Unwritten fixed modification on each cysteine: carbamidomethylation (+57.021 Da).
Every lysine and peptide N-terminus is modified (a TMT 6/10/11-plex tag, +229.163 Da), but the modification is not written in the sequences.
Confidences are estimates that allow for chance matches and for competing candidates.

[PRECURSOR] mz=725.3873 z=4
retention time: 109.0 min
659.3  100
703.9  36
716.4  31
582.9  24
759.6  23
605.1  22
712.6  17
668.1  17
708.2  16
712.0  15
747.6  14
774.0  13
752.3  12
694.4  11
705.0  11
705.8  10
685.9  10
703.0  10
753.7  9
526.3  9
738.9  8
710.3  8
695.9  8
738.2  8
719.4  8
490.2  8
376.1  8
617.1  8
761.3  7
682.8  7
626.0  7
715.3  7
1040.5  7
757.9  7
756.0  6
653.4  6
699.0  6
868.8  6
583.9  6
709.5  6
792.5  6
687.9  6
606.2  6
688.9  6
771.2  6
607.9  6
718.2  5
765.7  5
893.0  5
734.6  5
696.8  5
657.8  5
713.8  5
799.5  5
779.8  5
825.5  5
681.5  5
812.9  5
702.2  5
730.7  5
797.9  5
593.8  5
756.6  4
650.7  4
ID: TQMNSFLLSTASQQEIATLDNK
Posterior probability: 90%
Formula: C119[13C]8H210N30[15N]2O42S
Precursor mass error: -0.3 ppm
Explained intensity: 13%
Bond coverage: 6 of 21
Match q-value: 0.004
Source protein: SWI/SNF-related matrix-associated actin-dependent regulator of chromatin subfamily D member 1 (Smarcd1, Q61466)
Taxon: Mus musculus
Neutral mass: 2897.520 Da
Peak assignments: 376.1 -> y1; 490.2 -> y2; 526.3 -> b7 2+; 582.9 -> b8 2+; 712.6 -> b11 2+; 738.9 -> y11 2+; 774.0 -> y12 2+

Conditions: Sample origin: Mus musculus. The proteins had been digested by trypsin. Precursors were fragmented using CID. Fragment masses are of low resolution, good to about 0.5 m/z.